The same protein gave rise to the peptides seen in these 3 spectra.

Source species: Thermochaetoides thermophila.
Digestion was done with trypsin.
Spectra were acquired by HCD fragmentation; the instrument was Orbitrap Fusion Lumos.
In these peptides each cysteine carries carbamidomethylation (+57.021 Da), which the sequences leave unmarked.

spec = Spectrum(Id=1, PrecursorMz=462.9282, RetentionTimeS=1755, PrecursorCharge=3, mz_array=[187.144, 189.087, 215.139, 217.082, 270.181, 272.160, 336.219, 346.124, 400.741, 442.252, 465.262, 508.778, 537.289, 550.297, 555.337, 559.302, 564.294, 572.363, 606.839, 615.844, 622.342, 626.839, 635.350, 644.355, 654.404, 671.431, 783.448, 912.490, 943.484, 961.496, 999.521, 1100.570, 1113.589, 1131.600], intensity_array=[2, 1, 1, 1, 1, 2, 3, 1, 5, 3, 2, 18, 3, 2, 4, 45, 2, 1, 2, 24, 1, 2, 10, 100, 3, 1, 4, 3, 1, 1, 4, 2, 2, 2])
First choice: VGLTSEEVIQRR
How sure: 99%
Other possibilities: none
Interpreted peaks:
644.355,y(11)^2
559.302,y(9)^2
615.844,y(10)^2
508.778,y(8)^2
635.350,y(11)-18^2
400.741,y(6)^2
555.337,y(4)-17
999.521,y(8)-17
783.448,y(6)-17
336.219,y(5)^2
654.404,y(5)-17
442.252,y(3)-17
912.490,y(7)-17
465.262,y(7)^2
550.297,y(9)-18^2
606.839,b(11)^2
1100.570,y(9)-17
272.160,internal-GLT
187.144,internal-LT-28
189.087,internal-TS
215.139,internal-LT
270.181,b(3)
217.082,internal-SE
572.363,y(4)
671.431,y(5)
346.124,internal-SEE

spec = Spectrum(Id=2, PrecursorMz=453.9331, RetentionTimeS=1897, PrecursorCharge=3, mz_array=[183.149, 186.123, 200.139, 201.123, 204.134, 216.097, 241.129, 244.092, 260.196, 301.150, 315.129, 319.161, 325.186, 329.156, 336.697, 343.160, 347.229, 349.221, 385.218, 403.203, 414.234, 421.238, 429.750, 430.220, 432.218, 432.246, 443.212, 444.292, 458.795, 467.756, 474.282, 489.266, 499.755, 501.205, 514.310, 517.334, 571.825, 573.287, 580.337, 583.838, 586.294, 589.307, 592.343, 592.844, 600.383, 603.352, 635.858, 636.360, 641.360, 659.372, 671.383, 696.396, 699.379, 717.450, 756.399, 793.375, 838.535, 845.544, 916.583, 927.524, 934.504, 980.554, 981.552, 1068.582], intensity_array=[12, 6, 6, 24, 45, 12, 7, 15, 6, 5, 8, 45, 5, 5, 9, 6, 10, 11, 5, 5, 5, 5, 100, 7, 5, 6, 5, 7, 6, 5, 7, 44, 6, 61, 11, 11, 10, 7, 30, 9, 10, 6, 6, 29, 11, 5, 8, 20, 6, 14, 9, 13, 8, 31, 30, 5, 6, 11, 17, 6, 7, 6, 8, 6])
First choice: TVNEAKSLGLSIK
How sure: 99%
Other possibilities: none
Interpreted peaks:
717.450,y(7)
580.337,y(11)^2
201.123,b(2)
916.583,y(9)
517.334,y(5)
845.544,y(8)
514.310,y(10)-18^2
347.229,y(3)
571.825,y(11)-17^2
458.795,y(9)^2
260.196,y(2)
Another precursor seems to contribute: GRDGDLRDIWR [z=3] - b(3) 329.156, y(3) 474.282, b(5) 501.205, y(4) 589.307

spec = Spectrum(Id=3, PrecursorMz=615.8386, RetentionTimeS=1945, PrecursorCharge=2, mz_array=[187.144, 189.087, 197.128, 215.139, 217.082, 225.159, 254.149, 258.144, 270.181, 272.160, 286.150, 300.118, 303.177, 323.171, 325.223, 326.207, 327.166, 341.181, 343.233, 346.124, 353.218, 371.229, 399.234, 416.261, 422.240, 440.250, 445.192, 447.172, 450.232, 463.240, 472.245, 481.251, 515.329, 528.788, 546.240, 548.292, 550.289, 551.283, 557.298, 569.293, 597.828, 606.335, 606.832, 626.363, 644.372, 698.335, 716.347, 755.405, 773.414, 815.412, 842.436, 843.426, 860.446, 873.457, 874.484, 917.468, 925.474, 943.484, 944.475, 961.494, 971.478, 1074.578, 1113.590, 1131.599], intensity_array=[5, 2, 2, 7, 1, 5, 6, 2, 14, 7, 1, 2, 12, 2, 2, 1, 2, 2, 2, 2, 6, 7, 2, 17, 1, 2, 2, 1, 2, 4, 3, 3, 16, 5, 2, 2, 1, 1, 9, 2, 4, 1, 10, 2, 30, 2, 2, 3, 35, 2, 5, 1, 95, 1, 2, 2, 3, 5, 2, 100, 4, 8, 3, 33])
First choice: VGLTSEEVIQR
How sure: 99%
Other possibilities: none
Interpreted peaks:
961.494,y(8)
860.446,y(7)
773.414,y(6)
1131.599,y(10)
644.372,y(5)
416.261,y(3)
515.329,y(4)
270.181,b(3)
303.177,y(2)
606.832,precursor-18^2
557.298,y(10)-18^2
1074.578,y(9)
215.139,internal-LT
371.229,b(4)
272.160,internal-GLT
254.149,internal-GLT-18
353.218,b(4)-18
842.436,y(7)-18
943.484,y(8)-18
187.144,internal-LT-28
528.788,y(9)-18^2
1113.590,y(10)-18
755.405,y(6)-18
472.245,y(8)-18^2
481.251,y(8)^2
440.250,b(5)-18
189.087,internal-TS
698.335,b(7)-18
343.233,a(4)
716.347,b(7)
569.293,b(6)-18
399.234,y(3)-17
197.128,internal-LT-18
626.363,y(5)-18
346.124,internal-SEE
815.412,b(8)
445.192,internal-SEEV
944.475,y(8)-17
217.082,internal-SE
286.150,y(2)-17
843.426,y(7)-17
447.172,internal-TSEE

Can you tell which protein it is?
Plasma membrane ATPase (CTHT_0008510, G0S027, Chaetomium thermophilum).

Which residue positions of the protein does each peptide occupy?
VGLTSEEVIQR (83-93), VGLTSEEVIQRR (83-94), TVNEAKSLGLSIK (540-552).

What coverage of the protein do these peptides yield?
They cover 25 of 917 residues (3%).